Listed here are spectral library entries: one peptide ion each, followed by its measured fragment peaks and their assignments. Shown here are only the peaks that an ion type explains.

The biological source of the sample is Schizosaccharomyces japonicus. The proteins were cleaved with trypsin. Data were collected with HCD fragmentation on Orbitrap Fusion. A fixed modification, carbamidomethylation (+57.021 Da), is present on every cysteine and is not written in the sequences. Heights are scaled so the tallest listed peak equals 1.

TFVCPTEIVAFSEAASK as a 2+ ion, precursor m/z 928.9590
-----
1. 221.130 Th / 0.263 a2
2. 249.125 Th / 0.560 b2
3. 260.108 Th / 0.116 int VC
4. 348.194 Th / 0.381 b3
5. 376.220 Th / 0.049 y4
6. 441.235 Th / 0.062 int PTEI
7. 480.231 Th / 0.124 a4
8. 508.226 Th / 0.156 b4
9. 540.303 Th / 0.064 int PTEIV
10. 592.296 Th / 0.146 y6
11. 675.357 Th / 0.308 y13^2+
12. 739.371 Th / 0.224 y7
13. 746.366 Th / 0.199 y14-H2O^2+
14. 755.372 Th / 0.670 y14^2+
15. 810.404 Th / 0.495 y8
16. 909.474 Th / 0.542 y9
17. 948.453 Th / 0.051 b8
18. 1022.560 Th / 0.416 y10
19. 1151.593 Th / 0.133 y11
20. 1252.656 Th / 0.107 y12
21. 1349.700 Th / 1.000 y13
22. 1509.737 Th / 0.092 y14
-----
Confidence: 99%

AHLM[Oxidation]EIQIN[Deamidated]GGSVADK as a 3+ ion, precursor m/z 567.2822
-----
1. 101.071 Th / 0.042 imm Q
2. 209.103 Th / 0.041 b2
3. 333.177 Th / 0.124 y3
4. 431.219 Th / 0.065 y9^2+
5. 469.221 Th / 0.073 b4
6. 576.300 Th / 0.095 y6
7. 598.265 Th / 0.505 b5
8. 633.319 Th / 0.160 y7
9. 711.350 Th / 0.378 b6
10. 730.332 Th / 0.072 y8-H2O
11. 748.347 Th / 1.000 y8
12. 775.405 Th / 0.059 b7-CH4SO
13. 839.408 Th / 0.330 b7
14. 861.431 Th / 0.391 y9
15. 989.486 Th / 0.055 y10
-----
Confidence: 99%